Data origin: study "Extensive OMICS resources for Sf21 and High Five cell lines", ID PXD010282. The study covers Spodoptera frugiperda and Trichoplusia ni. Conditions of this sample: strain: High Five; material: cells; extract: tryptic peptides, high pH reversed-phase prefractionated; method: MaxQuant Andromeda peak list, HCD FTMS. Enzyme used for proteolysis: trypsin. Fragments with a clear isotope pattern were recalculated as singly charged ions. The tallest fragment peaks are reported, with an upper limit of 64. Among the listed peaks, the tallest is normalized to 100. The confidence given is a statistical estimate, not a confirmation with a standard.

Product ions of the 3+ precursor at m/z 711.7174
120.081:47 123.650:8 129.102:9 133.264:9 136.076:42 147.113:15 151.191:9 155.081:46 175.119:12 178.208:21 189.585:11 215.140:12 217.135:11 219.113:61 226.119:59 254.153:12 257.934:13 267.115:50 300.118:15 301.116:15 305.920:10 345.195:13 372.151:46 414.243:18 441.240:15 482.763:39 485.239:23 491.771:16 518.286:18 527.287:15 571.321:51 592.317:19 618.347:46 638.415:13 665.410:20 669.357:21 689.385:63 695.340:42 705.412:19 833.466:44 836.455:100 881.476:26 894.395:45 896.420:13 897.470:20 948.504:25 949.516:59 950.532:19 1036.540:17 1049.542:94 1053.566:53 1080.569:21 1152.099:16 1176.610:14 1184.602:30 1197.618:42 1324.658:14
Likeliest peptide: QRLPGISETAMIFAGVDVTK, probability 90%
Mods: none | Elemental formula: C94H157N25O29S | Monoisotopic mass: 2132.1300 Da | Precursor mass error: +0.2 ppm | Measured neutral mass: 2132.130 Da
Assignments: 120.081 -> imm(F), 129.102 -> y1-H2O, 147.113 -> y1, 345.195 -> y7++, 441.240 -> b8++, 482.763 -> b9-H2O++, 491.771 -> b9++, 518.286 -> b10-H2O++, 527.287 -> b10++, 618.347 -> y6, 665.410 -> b6, 689.385 -> y7, 836.455 -> y8, 881.476 -> b8, 1036.540 -> b10-NH3, 1053.566 -> b10, 1080.569 -> y10, 1184.602 -> b11